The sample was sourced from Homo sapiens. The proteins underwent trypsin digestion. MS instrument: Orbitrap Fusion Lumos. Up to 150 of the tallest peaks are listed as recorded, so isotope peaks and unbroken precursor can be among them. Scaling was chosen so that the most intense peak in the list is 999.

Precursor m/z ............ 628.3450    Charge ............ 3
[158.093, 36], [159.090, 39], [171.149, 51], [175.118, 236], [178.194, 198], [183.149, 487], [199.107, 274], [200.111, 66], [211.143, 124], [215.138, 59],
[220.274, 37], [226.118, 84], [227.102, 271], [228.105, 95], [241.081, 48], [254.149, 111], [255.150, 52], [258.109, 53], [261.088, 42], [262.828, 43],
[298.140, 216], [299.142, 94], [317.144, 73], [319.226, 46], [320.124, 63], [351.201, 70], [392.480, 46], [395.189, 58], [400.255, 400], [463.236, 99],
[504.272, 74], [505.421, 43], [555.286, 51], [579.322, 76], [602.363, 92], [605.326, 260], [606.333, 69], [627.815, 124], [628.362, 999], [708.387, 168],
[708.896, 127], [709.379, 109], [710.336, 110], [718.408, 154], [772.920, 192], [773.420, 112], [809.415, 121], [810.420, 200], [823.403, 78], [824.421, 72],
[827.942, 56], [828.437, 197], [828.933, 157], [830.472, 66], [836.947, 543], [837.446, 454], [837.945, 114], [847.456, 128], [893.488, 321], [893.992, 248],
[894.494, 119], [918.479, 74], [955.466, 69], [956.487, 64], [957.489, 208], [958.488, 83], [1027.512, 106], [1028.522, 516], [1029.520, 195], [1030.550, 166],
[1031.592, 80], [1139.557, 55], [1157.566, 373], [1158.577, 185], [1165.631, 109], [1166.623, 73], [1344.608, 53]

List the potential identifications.
PIQEIRDLAEITTLDR 99%

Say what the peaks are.
175.118 -> y1, 504.272 -> y4, 605.326 -> y5, 718.408 -> y6, 847.456 -> y7, 918.479 -> y8, 1031.592 -> y9, 708.387 -> y12 2+, 772.920 -> y13 2+, 836.947 -> y14 2+, 893.488 -> y15 2+, 211.143 -> b2, 1165.631 -> b10, 158.093 -> y1-NH3, 351.201 -> y6-NH3 2+, 827.942 -> y14-H2O 2+, 828.437 -> y14-NH3 2+, 183.149 -> a2, 215.138 -> IT internal, 258.109 -> QE internal, 606.333 -> y5 13C, 773.420 -> y13 2+ 13C, 828.933 -> y14-NH3 2+ 13C, 837.446 -> y14 2+ 13C, 837.945 -> y14 2+ 13C2, 893.992 -> y15 2+ 13C, 894.494 -> y15 2+ 13C2

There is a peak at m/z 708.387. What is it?
Peak m/z 708.387 -> y12 2+: the last 12 residues (IRDLAEITTLDR), charge 2+.

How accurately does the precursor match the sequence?
With a calculated m/z of 628.3459, the error comes to -1.5 ppm.

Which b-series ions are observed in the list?
b2 and b10.